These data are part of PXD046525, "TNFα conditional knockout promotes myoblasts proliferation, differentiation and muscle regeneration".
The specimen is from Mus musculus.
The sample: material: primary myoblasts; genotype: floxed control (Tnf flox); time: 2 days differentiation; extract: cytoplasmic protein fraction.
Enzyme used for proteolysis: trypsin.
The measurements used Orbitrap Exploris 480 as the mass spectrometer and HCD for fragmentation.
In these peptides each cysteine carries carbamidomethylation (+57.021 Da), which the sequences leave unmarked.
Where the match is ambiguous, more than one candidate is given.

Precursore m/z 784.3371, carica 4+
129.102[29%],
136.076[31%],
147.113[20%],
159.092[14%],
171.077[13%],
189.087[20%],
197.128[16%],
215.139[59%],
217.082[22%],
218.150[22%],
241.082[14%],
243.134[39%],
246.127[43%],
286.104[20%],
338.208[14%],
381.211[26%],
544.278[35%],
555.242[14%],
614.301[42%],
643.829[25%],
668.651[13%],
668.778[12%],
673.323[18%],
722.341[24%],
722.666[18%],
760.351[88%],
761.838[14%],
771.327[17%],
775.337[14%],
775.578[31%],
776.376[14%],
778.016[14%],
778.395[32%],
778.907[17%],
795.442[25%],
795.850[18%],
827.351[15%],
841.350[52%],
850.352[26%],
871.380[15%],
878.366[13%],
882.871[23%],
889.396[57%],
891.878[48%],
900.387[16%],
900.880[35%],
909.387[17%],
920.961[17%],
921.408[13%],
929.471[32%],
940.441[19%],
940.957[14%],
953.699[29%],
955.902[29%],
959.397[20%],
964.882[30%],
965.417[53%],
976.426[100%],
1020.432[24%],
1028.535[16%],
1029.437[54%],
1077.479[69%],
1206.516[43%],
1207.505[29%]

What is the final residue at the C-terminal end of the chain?
Lysine, i.e. K.

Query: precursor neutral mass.
3133.319 Da, from (m/z − 1.00728) × 4.

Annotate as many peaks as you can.
147.11: y1 +K
218.15: y2 +A
381.21: y3 +Y
544.28: y4 +Y
673.32: y5 +E
760.35: y6 +S
889.40: y7 +E
976.43: y8 +S
1077.48: y9 +T
1206.52: y10 +E
243.13: b2 +EL
614.30: b5 +LEE
850.35: b14++
900.88: b15++ +T
1029.44: b17++ +QE
129.10: y1-H2O
871.38: y7-H2O
959.40: y8-NH3
338.21: b3-H2O
921.41: b8-H2O
761.84: b13-NH3++
841.35: b14-H2O++
891.88: b15-H2O++
1020.43: b17-H2O++
215.14: a2
171.08: int TS-H2O
189.09: int TS
217.08: int SE
136.08: Y immonium

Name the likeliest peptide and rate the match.
ELLEEMHGEREEGCTQETSESEYYAK
ID confidence: 99%
Other candidates: -

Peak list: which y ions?
y1, y2, y3, y4, y5, y6, y7, y8, y9 and y10.

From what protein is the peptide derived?
Transforming growth factor beta-3 proprotein (Tgfb3, P17125), residues 76 to 101 (shared; other genes: 1).

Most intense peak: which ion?
m/z 976.426 is assigned as y8, that is, the last 8 residues (SESEYYAK), charge 1+.

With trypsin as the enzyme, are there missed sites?
The count is 1, after R10.